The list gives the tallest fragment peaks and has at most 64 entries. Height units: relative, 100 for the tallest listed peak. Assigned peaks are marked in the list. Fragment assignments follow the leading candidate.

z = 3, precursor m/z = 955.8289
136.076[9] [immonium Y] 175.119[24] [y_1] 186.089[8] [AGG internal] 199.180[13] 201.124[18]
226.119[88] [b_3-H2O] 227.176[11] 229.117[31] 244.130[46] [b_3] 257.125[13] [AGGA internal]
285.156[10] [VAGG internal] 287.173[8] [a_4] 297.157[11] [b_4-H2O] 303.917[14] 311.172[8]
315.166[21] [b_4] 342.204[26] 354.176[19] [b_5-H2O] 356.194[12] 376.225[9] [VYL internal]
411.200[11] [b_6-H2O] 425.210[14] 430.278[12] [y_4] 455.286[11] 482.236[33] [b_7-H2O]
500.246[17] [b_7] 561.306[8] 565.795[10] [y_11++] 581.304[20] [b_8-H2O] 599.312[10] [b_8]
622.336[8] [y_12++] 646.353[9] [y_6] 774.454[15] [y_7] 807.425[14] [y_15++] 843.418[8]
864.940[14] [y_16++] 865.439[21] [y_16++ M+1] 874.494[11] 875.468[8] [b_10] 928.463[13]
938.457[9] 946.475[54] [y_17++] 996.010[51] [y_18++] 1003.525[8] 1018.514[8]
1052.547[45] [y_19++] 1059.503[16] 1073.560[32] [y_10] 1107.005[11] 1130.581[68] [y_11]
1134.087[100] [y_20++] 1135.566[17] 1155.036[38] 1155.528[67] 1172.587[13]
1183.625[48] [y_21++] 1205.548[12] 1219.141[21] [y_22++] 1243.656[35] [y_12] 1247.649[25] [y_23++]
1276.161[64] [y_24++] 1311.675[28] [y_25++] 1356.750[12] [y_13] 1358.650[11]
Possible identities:
#1 GSVAGGAVYLVYDQELLGPSDKSEAALR (confidence 99%)
Explained intensity: 72% | Bond coverage: 19 of 27 | Precursor neutral mass: 2864.465 Da | Residues whose order the peaks leave open: G1-V3, Q14-E15, P19-D21, S23-E24, A25-L27
Probable second peptide in the scan: IIEVVDAIMTTAQSHQR, 2+, precursor 956.50. Ions: b_2 227.18, b_4 455.29, y_8 928.46, y_9 1059.50, y_10 1172.59, y_12 1358.65

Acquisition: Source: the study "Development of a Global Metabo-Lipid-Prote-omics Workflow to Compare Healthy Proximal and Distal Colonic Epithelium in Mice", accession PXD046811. The analysed material came from Mus musculus. Sample conditions: genotype: wild type; health: healthy. The peptides result from digestion with trypsin. Instrument used: Q Exactive HF-X. Fragmentation used: HCD.